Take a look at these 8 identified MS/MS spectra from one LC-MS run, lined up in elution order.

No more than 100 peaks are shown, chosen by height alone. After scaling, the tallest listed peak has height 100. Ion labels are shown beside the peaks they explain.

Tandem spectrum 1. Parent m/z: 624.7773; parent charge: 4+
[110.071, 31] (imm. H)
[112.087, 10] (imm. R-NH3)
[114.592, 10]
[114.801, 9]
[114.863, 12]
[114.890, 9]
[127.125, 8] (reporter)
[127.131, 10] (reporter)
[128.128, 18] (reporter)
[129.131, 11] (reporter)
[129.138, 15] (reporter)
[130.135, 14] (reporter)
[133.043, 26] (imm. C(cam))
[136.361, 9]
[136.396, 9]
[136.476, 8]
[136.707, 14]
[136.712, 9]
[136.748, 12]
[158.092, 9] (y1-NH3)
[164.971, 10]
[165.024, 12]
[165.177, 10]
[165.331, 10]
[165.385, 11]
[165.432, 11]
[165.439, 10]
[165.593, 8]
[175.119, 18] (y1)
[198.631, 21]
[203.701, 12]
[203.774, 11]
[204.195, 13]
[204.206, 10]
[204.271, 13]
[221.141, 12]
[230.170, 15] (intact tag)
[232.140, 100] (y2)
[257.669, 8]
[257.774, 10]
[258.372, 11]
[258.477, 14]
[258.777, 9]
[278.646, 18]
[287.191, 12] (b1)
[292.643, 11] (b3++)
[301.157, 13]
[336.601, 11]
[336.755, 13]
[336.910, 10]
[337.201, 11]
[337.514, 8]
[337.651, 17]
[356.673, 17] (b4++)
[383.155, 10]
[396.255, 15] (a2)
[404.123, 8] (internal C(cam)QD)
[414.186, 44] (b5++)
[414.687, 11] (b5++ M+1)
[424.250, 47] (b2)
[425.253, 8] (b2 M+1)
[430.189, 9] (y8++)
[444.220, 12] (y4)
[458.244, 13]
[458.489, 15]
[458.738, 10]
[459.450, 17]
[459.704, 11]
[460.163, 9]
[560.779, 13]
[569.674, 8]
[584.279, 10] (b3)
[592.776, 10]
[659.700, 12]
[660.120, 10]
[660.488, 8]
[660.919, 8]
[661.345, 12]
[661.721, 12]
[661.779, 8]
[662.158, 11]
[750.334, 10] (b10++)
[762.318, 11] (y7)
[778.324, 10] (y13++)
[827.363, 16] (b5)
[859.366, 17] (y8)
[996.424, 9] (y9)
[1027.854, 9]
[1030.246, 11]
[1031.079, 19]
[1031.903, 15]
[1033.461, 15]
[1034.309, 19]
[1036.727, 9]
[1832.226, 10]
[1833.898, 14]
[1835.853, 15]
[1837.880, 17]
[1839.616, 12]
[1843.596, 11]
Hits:
1. (tmt)-GHC(cam)QDINEC(cam)RHPGTC(cam)PDGR picked at isotope +1	0.99
Modified residues: a TMT 6/10/11-plex tag on the N-terminus, carbamidomethylation on C3, carbamidomethylation on C9 and carbamidomethylation on C15
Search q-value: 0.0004

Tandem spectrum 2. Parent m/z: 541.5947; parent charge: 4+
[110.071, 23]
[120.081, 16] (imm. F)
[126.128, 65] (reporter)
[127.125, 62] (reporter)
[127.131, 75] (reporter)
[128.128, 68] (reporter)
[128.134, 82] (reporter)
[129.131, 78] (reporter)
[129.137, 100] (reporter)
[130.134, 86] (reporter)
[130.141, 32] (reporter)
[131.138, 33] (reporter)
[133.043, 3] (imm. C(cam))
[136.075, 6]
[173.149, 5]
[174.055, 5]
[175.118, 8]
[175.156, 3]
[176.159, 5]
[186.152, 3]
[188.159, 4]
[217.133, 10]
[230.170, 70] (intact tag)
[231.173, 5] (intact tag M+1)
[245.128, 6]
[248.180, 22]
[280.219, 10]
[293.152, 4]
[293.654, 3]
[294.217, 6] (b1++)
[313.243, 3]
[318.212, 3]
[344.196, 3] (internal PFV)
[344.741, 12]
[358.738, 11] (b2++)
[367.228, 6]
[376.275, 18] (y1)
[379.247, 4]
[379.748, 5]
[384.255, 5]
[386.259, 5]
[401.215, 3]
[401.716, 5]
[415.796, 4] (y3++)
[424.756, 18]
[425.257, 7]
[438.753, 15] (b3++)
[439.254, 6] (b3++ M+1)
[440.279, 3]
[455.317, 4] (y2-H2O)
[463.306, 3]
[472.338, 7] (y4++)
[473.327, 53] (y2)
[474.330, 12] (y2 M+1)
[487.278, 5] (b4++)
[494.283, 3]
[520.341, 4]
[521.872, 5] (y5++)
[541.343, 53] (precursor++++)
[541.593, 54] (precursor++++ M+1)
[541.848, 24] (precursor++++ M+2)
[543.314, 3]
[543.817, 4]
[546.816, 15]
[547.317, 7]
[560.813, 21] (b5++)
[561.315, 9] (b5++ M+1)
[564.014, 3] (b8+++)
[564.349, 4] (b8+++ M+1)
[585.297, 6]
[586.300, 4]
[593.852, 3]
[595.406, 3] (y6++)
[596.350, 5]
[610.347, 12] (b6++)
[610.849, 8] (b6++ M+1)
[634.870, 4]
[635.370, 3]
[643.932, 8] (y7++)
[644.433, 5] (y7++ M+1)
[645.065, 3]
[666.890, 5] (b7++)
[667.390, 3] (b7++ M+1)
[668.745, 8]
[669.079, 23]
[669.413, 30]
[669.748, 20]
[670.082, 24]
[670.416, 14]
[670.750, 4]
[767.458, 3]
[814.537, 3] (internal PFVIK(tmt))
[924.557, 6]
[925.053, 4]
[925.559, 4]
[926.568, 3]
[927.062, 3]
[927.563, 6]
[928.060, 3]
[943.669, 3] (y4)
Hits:
1. (tmt)-K(tmt)EC(cam)PFVIK(tmt)PK(tmt) picked at isotope +1	0.99
Modified residues: a TMT 6/10/11-plex tag on the N-terminus, a TMT 6/10/11-plex tag on K1, carbamidomethylation on C3, a TMT 6/10/11-plex tag on K8 and a TMT 6/10/11-plex tag on K10
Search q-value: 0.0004

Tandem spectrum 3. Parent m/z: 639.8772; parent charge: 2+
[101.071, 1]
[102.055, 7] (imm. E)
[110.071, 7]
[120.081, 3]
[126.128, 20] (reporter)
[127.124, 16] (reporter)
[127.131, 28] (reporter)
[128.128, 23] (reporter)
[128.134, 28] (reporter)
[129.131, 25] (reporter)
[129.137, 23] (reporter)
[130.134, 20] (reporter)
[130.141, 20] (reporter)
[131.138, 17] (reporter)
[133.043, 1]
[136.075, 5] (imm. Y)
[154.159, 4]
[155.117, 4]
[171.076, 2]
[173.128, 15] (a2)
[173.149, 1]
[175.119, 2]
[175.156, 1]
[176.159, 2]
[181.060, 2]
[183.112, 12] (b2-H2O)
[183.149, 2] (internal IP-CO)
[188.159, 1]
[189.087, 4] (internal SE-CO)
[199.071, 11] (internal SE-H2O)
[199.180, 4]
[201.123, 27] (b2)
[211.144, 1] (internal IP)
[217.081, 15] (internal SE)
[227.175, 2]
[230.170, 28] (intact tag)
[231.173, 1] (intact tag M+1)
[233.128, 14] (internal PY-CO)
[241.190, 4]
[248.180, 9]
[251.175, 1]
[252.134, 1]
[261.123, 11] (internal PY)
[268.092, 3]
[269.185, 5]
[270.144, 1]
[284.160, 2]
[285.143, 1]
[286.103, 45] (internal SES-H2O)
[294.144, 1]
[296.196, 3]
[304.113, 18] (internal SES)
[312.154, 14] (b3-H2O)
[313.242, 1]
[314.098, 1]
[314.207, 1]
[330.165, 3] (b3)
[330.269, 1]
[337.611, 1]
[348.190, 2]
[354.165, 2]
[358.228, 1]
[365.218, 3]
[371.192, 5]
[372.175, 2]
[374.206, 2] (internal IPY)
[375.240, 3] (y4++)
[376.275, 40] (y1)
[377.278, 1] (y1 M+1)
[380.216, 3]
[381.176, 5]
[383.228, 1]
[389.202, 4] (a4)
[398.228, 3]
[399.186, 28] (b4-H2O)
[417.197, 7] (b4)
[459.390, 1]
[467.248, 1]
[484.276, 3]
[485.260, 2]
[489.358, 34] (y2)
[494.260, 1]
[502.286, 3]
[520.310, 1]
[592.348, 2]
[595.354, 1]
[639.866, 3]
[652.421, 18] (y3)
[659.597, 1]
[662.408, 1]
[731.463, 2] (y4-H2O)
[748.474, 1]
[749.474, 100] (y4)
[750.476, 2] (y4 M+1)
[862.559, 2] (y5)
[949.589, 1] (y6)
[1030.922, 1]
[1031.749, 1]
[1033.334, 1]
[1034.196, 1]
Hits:
1. ISESIPYLK(tmt)	0.99
Modified residues: a TMT 6/10/11-plex tag on K9
Error: -2.8 ppm
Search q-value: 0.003

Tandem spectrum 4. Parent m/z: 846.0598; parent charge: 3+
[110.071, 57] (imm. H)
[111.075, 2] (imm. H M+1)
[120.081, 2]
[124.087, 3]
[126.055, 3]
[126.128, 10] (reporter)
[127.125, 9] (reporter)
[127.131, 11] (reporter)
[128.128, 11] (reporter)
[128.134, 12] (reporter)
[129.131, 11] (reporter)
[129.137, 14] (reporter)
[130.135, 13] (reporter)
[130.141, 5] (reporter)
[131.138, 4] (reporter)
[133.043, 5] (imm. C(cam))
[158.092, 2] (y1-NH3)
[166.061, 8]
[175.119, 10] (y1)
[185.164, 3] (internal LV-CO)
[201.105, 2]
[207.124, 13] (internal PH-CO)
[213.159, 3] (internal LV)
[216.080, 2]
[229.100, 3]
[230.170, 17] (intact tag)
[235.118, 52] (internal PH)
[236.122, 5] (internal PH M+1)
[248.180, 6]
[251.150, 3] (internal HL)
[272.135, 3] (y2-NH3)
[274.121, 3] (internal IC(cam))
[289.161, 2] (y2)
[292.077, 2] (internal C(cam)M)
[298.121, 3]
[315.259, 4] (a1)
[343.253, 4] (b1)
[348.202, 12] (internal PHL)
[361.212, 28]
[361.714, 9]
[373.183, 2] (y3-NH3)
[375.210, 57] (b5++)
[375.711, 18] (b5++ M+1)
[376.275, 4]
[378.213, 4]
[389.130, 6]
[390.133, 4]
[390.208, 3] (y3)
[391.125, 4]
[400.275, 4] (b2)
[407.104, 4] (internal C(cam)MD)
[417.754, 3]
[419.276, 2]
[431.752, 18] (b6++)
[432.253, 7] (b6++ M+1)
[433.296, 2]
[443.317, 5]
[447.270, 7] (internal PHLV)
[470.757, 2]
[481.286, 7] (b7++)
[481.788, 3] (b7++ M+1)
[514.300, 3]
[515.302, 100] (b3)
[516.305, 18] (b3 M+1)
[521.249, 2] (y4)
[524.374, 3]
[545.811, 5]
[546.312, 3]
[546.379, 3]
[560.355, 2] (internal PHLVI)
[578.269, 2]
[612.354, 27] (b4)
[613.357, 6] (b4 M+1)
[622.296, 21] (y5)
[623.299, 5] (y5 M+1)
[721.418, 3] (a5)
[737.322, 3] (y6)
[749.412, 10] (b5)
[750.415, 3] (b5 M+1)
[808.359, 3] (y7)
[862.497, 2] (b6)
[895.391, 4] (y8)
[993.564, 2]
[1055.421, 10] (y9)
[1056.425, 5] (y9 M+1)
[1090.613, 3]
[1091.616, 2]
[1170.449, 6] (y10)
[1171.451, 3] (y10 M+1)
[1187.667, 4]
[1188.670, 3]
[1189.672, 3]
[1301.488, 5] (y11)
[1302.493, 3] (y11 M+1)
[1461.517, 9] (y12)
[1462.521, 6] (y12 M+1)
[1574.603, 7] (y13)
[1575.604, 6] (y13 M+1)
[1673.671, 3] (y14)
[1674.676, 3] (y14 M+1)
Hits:
1. (tmt)-IGDPHLVIC(cam)MDC(cam)SADTMTNR picked at isotope +1	0.99
Modified residues: a TMT 6/10/11-plex tag on the N-terminus, carbamidomethylation on C9 and carbamidomethylation on C12
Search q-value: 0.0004

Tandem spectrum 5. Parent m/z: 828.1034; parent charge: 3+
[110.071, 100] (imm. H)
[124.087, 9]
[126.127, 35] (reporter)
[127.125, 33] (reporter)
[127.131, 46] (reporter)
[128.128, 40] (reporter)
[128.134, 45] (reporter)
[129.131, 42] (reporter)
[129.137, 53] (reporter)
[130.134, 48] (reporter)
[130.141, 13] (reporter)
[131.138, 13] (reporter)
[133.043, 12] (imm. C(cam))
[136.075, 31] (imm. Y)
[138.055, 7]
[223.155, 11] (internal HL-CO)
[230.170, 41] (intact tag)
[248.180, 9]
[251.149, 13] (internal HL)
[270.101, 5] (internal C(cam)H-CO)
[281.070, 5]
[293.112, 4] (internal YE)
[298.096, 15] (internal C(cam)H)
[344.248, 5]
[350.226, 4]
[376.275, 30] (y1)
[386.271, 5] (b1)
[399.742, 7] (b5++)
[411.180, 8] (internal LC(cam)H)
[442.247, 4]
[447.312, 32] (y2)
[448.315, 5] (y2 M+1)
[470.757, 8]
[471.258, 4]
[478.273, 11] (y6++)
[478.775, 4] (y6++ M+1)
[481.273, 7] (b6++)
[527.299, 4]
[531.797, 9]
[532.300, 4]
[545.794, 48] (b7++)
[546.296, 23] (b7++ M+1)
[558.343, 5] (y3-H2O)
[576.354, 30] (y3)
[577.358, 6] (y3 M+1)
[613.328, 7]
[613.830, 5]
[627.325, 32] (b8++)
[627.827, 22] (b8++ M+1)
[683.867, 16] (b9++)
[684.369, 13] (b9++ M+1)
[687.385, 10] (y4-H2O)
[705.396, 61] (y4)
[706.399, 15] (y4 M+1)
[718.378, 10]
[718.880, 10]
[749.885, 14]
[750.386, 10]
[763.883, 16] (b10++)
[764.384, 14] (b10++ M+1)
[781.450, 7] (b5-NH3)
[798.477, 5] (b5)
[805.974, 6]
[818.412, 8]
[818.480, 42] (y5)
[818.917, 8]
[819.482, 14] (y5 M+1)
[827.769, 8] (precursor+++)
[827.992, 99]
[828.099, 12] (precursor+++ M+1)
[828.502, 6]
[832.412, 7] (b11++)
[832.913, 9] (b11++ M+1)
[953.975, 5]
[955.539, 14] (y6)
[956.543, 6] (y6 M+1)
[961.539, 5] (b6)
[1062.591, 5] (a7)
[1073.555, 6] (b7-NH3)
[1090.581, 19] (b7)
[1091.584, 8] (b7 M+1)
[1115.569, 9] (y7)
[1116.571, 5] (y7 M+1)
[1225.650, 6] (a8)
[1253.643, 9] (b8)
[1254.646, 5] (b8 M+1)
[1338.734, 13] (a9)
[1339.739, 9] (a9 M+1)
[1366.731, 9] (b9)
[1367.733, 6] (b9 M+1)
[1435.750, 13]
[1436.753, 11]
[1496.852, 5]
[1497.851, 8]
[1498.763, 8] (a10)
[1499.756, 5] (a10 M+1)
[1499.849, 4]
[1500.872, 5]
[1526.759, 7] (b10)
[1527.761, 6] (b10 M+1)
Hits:
1. (tmt)-RQNVAYEYLC(cam)HLEEAK(tmt) picked at isotope +1	0.99
Modified residues: a TMT 6/10/11-plex tag on the N-terminus, carbamidomethylation on C10 and a TMT 6/10/11-plex tag on K16
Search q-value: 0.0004

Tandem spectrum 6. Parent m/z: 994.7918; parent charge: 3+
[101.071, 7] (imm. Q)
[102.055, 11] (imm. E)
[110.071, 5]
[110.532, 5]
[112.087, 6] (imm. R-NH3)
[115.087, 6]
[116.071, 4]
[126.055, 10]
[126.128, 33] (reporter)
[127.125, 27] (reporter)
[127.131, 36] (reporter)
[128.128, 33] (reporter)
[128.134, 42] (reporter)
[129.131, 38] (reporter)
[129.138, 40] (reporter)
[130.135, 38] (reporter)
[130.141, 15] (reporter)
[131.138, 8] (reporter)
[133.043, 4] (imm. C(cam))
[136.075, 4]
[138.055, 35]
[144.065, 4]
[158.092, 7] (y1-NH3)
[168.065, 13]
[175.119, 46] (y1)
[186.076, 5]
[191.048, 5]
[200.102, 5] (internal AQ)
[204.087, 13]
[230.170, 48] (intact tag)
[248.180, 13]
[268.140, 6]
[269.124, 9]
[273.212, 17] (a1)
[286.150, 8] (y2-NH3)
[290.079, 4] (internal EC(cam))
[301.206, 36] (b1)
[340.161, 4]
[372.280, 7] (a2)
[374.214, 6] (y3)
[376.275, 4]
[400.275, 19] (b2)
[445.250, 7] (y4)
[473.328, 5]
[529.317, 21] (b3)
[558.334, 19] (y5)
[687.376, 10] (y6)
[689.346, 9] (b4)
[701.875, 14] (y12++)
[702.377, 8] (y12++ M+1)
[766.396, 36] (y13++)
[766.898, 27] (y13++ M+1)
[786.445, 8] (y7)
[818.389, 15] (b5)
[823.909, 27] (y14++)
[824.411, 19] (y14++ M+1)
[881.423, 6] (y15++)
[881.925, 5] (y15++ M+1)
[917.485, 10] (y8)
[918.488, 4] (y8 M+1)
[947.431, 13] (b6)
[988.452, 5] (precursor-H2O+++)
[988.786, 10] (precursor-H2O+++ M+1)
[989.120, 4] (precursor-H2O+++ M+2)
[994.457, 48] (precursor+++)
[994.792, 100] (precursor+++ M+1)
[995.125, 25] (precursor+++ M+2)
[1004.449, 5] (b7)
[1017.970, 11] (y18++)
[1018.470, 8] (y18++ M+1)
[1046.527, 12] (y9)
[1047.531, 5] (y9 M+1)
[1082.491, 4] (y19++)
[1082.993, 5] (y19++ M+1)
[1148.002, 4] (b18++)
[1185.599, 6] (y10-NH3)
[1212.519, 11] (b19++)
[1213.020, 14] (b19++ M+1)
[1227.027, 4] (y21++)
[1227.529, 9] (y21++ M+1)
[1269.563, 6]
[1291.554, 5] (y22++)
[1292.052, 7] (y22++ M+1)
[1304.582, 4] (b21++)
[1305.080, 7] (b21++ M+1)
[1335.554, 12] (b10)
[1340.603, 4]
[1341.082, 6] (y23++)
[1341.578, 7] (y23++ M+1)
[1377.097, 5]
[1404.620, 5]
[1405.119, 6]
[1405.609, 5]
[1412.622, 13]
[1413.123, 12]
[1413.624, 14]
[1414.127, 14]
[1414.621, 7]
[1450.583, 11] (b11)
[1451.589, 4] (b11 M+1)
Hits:
1. (tmt)-AVEC(cam)EEGSEDDESLREMVELAAQR picked at isotope +1	0.99
Modified residues: a TMT 6/10/11-plex tag on the N-terminus and carbamidomethylation on C4
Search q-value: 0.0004

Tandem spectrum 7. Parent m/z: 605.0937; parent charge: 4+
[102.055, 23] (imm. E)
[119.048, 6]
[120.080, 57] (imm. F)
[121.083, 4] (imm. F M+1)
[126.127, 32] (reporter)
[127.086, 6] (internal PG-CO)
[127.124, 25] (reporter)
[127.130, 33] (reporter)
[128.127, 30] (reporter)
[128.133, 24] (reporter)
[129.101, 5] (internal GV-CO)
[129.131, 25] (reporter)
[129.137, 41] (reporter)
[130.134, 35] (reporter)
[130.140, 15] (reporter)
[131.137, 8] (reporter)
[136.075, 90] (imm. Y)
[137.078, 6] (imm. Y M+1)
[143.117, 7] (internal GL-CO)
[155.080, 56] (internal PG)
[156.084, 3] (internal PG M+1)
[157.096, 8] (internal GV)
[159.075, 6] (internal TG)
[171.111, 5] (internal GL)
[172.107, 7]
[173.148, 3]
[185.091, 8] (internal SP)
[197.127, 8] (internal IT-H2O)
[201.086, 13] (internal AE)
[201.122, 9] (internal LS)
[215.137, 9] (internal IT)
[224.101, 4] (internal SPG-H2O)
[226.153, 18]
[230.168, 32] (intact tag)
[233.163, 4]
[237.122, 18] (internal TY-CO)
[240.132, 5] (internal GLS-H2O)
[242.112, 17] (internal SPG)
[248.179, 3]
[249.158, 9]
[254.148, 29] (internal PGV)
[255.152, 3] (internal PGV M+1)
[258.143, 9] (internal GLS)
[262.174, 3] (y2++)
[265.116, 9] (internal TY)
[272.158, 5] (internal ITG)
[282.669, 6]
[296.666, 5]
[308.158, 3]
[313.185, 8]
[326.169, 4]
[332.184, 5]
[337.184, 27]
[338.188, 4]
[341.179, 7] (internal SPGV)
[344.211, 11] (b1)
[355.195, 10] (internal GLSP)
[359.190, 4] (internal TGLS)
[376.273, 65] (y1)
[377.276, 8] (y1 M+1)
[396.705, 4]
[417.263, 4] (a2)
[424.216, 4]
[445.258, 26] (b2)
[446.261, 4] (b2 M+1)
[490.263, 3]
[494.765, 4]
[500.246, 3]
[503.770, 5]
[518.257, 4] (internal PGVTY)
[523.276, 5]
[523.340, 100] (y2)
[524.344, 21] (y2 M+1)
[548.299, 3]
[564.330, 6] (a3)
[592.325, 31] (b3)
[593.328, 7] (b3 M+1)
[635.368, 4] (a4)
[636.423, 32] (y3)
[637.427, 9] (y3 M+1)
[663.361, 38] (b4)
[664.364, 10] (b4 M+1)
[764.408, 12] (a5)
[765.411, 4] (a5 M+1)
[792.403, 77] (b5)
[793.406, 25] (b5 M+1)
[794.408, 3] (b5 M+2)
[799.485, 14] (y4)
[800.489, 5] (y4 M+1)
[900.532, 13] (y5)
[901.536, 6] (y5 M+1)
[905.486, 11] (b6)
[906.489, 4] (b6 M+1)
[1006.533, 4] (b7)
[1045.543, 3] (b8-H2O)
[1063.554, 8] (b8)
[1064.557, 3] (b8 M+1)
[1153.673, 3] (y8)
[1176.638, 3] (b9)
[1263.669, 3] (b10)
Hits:
1. (tmt)-NTFAEITGLSPGVTYLFK(tmt) picked at isotope +1	0.99
Modified residues: a TMT 6/10/11-plex tag on the N-terminus and a TMT 6/10/11-plex tag on K18
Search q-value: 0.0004

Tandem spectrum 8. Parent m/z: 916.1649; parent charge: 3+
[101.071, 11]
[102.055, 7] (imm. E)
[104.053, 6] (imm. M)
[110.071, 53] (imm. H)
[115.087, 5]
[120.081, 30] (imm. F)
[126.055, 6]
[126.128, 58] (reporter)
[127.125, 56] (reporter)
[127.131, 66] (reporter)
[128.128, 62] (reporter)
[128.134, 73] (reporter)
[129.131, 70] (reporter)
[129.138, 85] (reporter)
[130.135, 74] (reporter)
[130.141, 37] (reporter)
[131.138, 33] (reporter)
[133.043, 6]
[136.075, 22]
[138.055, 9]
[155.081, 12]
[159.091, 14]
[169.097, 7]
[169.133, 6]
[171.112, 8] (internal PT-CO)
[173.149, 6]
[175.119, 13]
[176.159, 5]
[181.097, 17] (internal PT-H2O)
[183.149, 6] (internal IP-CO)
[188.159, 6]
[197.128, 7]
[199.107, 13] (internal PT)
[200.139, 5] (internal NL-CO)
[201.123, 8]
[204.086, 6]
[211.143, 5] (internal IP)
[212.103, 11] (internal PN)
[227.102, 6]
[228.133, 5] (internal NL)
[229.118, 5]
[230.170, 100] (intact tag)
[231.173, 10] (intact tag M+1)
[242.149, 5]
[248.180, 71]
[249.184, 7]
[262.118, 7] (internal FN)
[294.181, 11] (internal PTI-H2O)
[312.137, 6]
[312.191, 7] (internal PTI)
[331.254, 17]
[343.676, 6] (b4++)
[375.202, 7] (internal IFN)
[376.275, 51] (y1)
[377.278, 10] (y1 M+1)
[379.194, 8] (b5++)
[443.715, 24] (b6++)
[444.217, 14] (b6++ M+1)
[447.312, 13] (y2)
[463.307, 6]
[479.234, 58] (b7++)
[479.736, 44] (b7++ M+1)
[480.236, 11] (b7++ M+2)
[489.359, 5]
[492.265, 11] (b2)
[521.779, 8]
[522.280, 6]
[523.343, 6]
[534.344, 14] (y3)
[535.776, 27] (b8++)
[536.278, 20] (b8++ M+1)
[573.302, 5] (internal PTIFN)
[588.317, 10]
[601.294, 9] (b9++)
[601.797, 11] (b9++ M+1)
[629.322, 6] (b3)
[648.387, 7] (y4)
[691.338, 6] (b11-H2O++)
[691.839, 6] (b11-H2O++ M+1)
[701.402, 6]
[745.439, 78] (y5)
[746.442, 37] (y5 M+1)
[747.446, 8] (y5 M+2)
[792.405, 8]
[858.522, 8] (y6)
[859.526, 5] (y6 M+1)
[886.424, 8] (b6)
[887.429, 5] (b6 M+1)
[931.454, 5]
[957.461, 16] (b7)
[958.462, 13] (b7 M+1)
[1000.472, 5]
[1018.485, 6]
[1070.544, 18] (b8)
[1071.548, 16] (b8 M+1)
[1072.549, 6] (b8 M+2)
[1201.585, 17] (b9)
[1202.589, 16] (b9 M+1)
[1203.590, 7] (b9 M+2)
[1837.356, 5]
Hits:
1. (tmt)-FDHGAEAIMPTIFNLIPNSAK(tmt) picked at isotope +2	0.95
Modified residues: a TMT 6/10/11-plex tag on the N-terminus and a TMT 6/10/11-plex tag on K21
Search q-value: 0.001

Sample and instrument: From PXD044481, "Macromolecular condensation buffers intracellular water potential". The sample comes from Mus musculus. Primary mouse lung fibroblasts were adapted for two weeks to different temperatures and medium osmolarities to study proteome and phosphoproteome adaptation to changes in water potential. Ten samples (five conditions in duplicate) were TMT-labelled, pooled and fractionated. Experimental condition: material: primary lung fibroblasts; tmt channels: control, hypoosmotic, hyperosmotic, low temperature, high temperature (duplicates) mixed in one run. enzyme=trypsin. Mass spectrometer: Q Exactive. Fragmentation method: HCD.